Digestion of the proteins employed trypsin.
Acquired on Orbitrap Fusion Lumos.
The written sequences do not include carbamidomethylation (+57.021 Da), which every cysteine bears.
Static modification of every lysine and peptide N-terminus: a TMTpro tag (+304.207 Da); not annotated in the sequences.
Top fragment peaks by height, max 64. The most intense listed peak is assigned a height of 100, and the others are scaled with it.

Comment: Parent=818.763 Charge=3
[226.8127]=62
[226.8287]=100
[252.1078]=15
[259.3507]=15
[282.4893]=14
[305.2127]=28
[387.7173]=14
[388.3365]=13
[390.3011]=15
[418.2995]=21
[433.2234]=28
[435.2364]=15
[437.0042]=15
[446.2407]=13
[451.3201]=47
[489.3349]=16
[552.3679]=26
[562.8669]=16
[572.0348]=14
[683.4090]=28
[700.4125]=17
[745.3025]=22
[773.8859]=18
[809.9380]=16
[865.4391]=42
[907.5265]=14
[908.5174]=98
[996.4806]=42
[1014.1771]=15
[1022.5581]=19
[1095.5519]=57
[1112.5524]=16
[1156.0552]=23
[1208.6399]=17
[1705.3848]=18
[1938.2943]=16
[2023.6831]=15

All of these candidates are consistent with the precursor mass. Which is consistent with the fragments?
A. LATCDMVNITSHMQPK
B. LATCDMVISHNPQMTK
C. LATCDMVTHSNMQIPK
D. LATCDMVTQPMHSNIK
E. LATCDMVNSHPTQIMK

B fits best.

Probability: 99%
Fragment matches: y1 (451.3201), y2 (552.3679), y3 (683.4090), y5 (908.5174), y6 (1022.5581), b1 (418.2995), b2 (489.3349), b5 (865.4391), b6 (996.4806), b7 (1095.5519), b8 (1208.6399), b11^2+ (773.8859), a1 (390.3011), int. HN (252.1078), intact tag (305.2127)